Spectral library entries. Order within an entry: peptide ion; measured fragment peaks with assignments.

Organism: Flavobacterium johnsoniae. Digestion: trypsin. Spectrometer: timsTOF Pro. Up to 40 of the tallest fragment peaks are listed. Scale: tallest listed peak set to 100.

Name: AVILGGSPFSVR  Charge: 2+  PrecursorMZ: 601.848
199.513 2
211.178 3
284.191 6
284.199 4 b3
313.220 1
332.159 2 int(SPF)
355.236 4
369.289 3
398.286 3
401.259 3
438.304 2
439.293 2
486.263 2
509.289 2
511.321 3 b6
516.796 3 y10++
570.357 2 a7
589.330 2
598.348 4 b7
605.336 12 y5
607.352 2
702.317 2
749.390 14 y7
749.462 2
750.772 2
766.407 2
789.396 5 y8-NH3
789.430 1
805.676 2
806.414 100 y8
808.437 5
823.056 1
865.390 3
919.504 33 y9
919.530 2
1002.556 2
1033.579 8
1076.575 2
1092.496 2
1093.506 3
Confidence: 99%

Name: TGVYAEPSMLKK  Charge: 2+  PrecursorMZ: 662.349
268.127 10
334.159 6
334.171 5
342.147 5
343.167 5
376.193 5
388.291 7 y3
393.177 6
421.209 9 b4
431.239 6
445.184 6
445.217 5
474.232 6 b5-H2O
475.212 4
492.240 10 b5
519.330 6 y4
522.235 5
533.778 13 y9++
535.289 6
564.284 5
575.785 5
584.314 11
584.795 9
611.825 6 y11++
640.343 6
680.272 7
685.410 10 y6-H2O
703.383 5
703.417 96 y6
774.340 5
814.456 25 y7-H2O
832.458 37 y7
833.486 6
903.496 22 y8
904.505 32
906.521 7
1065.594 7
1066.555 100 y9
1233.639 5
1324.693 69
Confidence: 99%

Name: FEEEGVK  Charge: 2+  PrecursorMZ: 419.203
246.185 12 y2
249.128 7 a2
258.144 12
303.204 14 y3
351.204 10
358.158 7
369.177 7
379.162 9
383.132 11
387.184 13
409.134 17
414.979 10
415.186 8
433.247 27
442.182 11
444.245 3
494.102 4
498.222 7
498.745 15
499.195 3
516.239 8
526.213 11
544.292 7
546.755 12
561.287 64 y5
562.311 9
570.277 11
618.340 9
645.342 12
672.321 19 y6-H2O
690.329 100 y6
691.956 4
Confidence: 95%

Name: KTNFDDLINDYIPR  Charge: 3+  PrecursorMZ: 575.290
343.158 6
355.156 7
378.127 6 int(FDD)
385.254 14 y3
389.194 13 y6++
393.149 7
395.195 6
430.266 5
445.742 7 y7++
460.254 9
461.668 9
476.871 9
489.197 6
490.202 13
538.183 7
544.258 7
548.324 44 y4
555.356 6
559.251 8
559.319 8
605.276 18
606.286 20 b5
658.278 7
663.346 33 y5
692.298 6
705.316 6
715.314 7
721.310 35
721.318 14 b6
777.384 84 y6
801.349 7
806.400 6 a7
817.358 19 b7-NH3
834.399 100 b7
940.444 6
942.329 8
947.474 6 b8
964.512 6
967.485 5
1176.552 10 b10
Confidence: 99%